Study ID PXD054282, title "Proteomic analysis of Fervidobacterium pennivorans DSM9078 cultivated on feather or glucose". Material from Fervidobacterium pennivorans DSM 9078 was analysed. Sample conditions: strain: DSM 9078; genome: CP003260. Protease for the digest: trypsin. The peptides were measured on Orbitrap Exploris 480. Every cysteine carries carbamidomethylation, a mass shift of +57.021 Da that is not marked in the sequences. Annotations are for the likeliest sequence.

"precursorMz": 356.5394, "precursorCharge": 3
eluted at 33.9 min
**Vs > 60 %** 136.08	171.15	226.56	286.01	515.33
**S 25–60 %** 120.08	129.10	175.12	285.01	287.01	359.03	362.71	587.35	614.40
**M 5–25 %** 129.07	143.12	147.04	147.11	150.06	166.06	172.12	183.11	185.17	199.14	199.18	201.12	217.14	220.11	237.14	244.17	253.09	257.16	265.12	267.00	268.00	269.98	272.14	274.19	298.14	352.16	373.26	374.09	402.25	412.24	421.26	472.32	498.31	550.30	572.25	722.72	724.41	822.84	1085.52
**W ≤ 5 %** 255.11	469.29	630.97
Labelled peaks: 175.12 is y1 | 217.14 is a2 | 257.16 is y2-NH3 | 274.19 is y2 | 352.16 is int(VHD) | 362.71 is y6^2 | 373.26 is y3 | 412.24 is y7^2 | 472.32 is y4 | 587.35 is y5 | 724.41 is y6
Peptide call: MIVHDVVVR
Certainty: high, 99%
Chemical formula: C47H82N14O12S | Explained intensity: 21% | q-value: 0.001 | From protein: Actin-like ATPase involved in cell division (Ferpe_0455, H9UAQ1) | Protein's organism: Fervidobacterium pennivorans | Neutral mass: 1066.596 Da